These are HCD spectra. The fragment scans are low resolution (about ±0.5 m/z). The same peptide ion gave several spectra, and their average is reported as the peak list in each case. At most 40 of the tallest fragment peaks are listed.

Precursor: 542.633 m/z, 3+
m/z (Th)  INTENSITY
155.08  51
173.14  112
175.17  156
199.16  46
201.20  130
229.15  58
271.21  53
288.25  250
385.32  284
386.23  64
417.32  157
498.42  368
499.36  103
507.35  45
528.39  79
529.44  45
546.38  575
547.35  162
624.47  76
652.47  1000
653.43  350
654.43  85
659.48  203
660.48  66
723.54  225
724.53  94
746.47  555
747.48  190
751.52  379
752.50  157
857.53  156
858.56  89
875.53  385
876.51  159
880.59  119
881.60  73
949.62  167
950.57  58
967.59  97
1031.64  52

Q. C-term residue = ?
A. Arginine, symbol R.

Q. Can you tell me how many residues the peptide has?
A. The peptide has 14 residues.

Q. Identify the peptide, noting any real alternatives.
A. RIDLPGVESIEELR - 99%

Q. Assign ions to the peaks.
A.
175.17  y1+
288.25  y2+
417.32  y3+
546.38  y4+
659.48  y5+
746.47  y6+
875.53  y7+
1031.64  y9+
385.32  b3+
498.42  b4+
652.47  b6+
751.52  b7+
880.59  b8+
967.59  b9+
271.21  y2-NH3+
528.39  y4-H2O+
857.53  y7-H2O+
507.35  y9-H2O++
949.62  b9-H2O+
624.47  a6+
723.54  a7+
386.23  b3+ iso1
499.36  b4+ iso1
547.35  y4+ iso1
653.43  b6+ iso1
660.48  y5+ iso1
747.48  y6+ iso1
752.50  b7+ iso1
858.56  y7-H2O+ iso1
876.51  y7+ iso1
881.60  b8+ iso1